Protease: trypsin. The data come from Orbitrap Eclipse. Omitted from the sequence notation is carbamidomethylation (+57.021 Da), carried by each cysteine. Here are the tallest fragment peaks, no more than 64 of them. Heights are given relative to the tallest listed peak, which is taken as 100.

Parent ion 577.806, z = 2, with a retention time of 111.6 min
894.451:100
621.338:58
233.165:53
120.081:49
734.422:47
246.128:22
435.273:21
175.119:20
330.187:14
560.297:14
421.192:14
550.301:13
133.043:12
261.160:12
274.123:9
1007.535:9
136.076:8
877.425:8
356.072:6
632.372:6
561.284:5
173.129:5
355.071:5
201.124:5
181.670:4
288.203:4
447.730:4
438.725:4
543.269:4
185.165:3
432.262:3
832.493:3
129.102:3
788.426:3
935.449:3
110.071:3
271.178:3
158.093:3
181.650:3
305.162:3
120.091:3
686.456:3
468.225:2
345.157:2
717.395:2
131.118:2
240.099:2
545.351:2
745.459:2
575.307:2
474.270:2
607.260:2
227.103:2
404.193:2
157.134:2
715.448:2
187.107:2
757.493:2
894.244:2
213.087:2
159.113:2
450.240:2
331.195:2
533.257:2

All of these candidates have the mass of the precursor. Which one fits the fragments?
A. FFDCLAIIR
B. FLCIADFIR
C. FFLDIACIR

FLCIADFIR, candidate B. b and y ions with a match: 3 for A, 11 for B and 3 for C.

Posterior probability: 0.99
Peak assignments:
| m/z | ion |
|---|---|
| 120.081 | imm F |
| 133.043 | imm C(cam) |
| 158.093 | y1-NH3+ |
| 175.119 | y1+ |
| 233.165 | a2+ |
| 246.128 | int. LC-CO |
| 261.160 | b2+ |
| 271.178 | y2-NH3+ |
| 274.123 | int. LC |
| 288.203 | y2+ |
| 345.157 | int. CIA |
| 421.192 | b3+ |
| 435.273 | y3+ |
| 438.725 | y7-H2O++ |
| 447.730 | y7++ |
| 550.301 | y4+ |
| 621.338 | y5+ |
| 717.395 | y6-NH3+ |
| 734.422 | y6+ |
| 877.425 | y7-NH3+ |
| 894.451 | y7+ |
| 1007.535 | y8+ |